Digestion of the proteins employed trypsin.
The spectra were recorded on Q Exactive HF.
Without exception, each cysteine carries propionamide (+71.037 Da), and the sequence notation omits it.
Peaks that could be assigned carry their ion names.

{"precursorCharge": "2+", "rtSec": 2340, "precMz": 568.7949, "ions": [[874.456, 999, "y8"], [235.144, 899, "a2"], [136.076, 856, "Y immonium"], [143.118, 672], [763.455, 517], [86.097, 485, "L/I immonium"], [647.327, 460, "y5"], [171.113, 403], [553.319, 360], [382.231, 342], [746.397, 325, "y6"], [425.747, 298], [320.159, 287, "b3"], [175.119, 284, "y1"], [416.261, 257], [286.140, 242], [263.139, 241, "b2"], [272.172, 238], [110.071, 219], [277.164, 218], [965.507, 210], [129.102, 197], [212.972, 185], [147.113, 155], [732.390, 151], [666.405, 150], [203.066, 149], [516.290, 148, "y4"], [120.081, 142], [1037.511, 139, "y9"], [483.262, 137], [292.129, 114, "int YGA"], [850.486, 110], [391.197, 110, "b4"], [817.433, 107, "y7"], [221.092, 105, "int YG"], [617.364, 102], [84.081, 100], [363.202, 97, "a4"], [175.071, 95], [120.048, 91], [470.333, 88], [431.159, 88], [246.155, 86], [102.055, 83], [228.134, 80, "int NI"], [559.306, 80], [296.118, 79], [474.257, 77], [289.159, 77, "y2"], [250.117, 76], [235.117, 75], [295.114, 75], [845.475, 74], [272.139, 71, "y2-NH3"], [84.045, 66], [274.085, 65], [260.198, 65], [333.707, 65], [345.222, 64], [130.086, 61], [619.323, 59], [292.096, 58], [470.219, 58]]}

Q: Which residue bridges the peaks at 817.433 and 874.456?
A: Gap 57.023: glycine (G), residue mass 57.021.

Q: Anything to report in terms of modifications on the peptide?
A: Negative.

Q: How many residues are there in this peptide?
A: It has 10 residues.

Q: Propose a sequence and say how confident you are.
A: VYGAVMNINR (confidence 99%)
Another precursor seems to contribute: GLDSPLHAVAR, charge 2, m/z 568.31; its peaks: b2 at 171.113; y2 at 246.155; b3 at 286.140; y3 at 345.222; y4 at 416.261; y5 at 553.319; y6 at 666.405; y7 at 763.455; y8 at 850.486